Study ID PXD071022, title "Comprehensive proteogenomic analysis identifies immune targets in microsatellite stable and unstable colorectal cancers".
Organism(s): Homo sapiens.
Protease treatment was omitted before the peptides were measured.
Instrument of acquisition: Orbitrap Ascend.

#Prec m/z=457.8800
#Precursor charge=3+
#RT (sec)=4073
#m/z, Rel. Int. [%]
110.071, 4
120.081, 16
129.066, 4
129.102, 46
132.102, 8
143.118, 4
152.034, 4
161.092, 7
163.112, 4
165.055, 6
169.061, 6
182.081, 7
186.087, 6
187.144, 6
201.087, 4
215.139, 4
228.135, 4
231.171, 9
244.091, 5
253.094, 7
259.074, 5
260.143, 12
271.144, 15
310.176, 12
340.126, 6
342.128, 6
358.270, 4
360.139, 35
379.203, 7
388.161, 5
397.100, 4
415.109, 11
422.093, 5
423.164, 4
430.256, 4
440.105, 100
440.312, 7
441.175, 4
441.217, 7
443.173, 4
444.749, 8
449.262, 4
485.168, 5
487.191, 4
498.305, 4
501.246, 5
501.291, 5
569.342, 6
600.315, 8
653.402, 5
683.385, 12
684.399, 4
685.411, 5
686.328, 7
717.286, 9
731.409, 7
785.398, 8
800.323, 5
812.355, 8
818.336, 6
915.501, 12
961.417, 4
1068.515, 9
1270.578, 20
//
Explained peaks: 182.081 -> y1, 310.176 -> y2, 441.217 -> y3, 1068.515 -> y8, 1270.578 -> y10, 441.175 -> b4, 717.286 -> b6, 818.336 -> b7, 423.164 -> b4-H2O, 800.323 -> b7-H2O, 161.092 -> a2, 110.071 -> imm H, 120.081 -> imm F
Best hit: TSDHFETIMKY
Certainty: confident, 99%
Monoisotopic mass: 1370.6177 Da
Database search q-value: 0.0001
From protein: Bifunctional glutamate/proline--tRNA ligase (EPRS1, P07814)
Location: 269-279
Precursor neutral mass: 1370.618 Da
Order taken from the database: S2-D3, F5-E6